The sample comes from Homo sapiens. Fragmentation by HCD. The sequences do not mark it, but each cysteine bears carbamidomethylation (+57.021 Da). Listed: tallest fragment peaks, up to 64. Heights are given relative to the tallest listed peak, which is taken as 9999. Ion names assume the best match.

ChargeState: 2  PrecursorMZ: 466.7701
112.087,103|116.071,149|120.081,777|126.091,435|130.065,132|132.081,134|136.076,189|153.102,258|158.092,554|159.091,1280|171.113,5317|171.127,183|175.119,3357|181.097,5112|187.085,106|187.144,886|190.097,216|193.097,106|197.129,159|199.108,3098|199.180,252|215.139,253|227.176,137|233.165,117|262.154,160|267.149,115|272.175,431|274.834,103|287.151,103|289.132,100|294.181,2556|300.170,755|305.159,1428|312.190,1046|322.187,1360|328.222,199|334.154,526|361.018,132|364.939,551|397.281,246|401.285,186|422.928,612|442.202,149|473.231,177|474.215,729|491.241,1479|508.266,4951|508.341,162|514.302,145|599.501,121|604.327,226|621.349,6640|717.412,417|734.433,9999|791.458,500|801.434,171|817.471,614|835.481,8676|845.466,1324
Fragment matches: [(734.433, "y5"), (835.481, "y6"), (621.349, "y4"), (171.113, "a2"), (181.097, "b2-H2O"), (508.266, "y3"), (175.119, "y1"), (199.108, "b2"), (294.181, "b3-H2O"), (491.241, "y3-NH3"), (305.159, "y2-NH3"), (322.187, "y2"), (159.091, "imm W"), (312.190, "b3"), (187.144, "TL-CO internal"), (120.081, "imm F"), (300.170, "LW internal"), (817.471, "y6-H2O"), (158.092, "y1-NH3"), (334.154, "WF internal"), (272.175, "LW-CO internal"), (717.412, "y5-NH3"), (215.139, "TL internal"), (199.180, "LL-CO internal"), (604.327, "y4-NH3"), (328.222, "TLL internal"), (197.129, "TL-H2O internal"), (514.302, "TLLW internal"), (227.176, "LL internal"), (112.087, "imm R-NH3")]
Candidates:
* PTLLWFR: 75%
* PTIIWFR: 20%